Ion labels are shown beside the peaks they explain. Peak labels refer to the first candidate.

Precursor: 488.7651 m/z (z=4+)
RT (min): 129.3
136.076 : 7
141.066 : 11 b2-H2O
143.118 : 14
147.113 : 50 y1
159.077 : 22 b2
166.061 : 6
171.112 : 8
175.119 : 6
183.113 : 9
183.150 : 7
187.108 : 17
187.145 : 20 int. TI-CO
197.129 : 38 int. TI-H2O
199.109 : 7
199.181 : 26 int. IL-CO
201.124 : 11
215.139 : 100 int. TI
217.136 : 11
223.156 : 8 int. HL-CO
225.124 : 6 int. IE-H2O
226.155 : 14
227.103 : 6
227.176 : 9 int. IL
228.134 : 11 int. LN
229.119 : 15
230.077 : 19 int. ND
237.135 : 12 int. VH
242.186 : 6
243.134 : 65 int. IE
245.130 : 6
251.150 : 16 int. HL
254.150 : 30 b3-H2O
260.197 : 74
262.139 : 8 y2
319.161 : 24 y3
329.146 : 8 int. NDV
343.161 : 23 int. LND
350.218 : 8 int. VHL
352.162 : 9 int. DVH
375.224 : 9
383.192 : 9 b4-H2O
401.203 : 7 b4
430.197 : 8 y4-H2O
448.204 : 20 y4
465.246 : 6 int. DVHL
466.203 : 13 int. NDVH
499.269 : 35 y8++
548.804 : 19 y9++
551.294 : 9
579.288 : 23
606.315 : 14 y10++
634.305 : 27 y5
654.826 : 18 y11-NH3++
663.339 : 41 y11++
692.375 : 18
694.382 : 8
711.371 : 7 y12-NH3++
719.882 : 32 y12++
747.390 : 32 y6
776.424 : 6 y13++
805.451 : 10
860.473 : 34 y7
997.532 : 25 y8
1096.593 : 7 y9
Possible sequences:
1) GTIEILNDVHLIK[Carboxymethyl]EGDK (moderate)

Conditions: Species in the dataset: Caenorhabditis elegans and Homo sapiens. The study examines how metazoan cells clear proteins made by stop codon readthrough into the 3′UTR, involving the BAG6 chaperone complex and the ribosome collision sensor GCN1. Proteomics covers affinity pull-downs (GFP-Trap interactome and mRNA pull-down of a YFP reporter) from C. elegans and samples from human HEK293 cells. Protein cleavage by trypsin. The fragmentation method was HCD, and the measurements were made on Q Exactive HF.